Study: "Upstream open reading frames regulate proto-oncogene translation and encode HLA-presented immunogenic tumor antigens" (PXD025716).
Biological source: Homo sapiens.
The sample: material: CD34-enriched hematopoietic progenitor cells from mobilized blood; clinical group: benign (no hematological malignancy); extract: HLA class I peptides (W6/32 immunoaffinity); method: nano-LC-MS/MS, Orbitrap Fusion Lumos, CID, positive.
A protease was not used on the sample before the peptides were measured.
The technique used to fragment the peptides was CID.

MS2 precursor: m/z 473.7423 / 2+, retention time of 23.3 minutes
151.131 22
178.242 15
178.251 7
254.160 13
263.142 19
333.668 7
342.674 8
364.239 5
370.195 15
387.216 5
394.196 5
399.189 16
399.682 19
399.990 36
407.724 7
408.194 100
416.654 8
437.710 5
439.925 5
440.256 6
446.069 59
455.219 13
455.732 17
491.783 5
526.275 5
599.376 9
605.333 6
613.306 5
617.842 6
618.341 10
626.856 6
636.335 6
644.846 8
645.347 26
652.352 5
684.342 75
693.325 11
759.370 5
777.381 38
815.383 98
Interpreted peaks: y(2) +ML (263.142), y(7) (693.325), b(2) +RP (254.160), b(5) +NGT (526.275), b(6) +S (613.306), b(7) +A (684.342), b(7)^2+ (342.674), b(8) +M (815.383), b(8)^2+ (408.194), b(7)-18^2+ (333.668), b(8)-18^2+ (399.189), b(8)-17^2+ (399.682)
Sequences that fit: {"RPNGTSAML": "high, 99%"}
Calculated monoisotopic mass: 945.4702 Da | Explained intensity: 51% | Bonds covered: 5 of 8 | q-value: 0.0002 | Taxon: Homo sapiens | Measured neutral mass: 945.470 Da